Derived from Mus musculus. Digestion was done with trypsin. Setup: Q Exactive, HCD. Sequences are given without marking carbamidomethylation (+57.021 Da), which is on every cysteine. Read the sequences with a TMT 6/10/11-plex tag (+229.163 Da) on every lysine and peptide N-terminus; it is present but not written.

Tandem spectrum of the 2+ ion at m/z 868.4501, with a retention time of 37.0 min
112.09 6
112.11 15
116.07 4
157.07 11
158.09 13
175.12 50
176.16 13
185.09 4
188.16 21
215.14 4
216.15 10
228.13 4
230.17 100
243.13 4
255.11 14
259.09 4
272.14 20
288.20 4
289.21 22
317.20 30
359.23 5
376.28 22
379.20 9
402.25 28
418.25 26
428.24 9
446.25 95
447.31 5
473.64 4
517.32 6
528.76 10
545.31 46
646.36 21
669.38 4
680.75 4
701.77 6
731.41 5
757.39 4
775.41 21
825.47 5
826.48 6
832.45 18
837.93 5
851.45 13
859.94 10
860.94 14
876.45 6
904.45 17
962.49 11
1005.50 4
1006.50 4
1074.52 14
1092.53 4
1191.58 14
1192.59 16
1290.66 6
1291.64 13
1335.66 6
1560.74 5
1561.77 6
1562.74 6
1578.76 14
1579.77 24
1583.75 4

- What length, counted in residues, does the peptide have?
  Residue count: 13.

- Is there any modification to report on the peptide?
  No, none.

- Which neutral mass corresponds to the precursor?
  Result 1734.886 Da; calc: (m/z − 1.00728) × 2.

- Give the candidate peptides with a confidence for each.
  SEVTEETSLEINR
Assignment confidence: 99%
Other contenders: n/a

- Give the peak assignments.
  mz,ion
112.09,imm(R-NH3)
158.09,y1-NH3
175.12,y1
215.14,internal LE-CO
228.13,internal IN
230.17,cleaved tag
243.13,internal LE
259.09,internal EE
272.14,y2-NH3
289.21,a1
317.20,b1
402.25,y3
418.25,a2
428.24,b2-H2O
446.25,b2
517.32,a3
545.31,b3
646.36,b4
731.41,y6
757.39,b5-H2O
775.41,b5
832.45,y7
859.94,precursor-NH3(2+)
876.45,a6
904.45,b6
1005.50,b7
1006.50,b7 iso1
1074.52,b8-H2O
1092.53,b8
1191.58,y10
1192.59,y10 iso1
1290.66,y11
1561.77,b12

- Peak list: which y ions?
  y1, y3, y6, y7, y10 and y11.

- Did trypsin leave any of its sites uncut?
  Missed cleavages: none.

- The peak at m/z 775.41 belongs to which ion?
  What appears at m/z 775.41 is b5, namely the first 5 residues (SEVTE), charge 1+.

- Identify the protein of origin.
  Interferon-activable protein 205-A (Ifi205a, Q8CGE8), residues 87 to 99.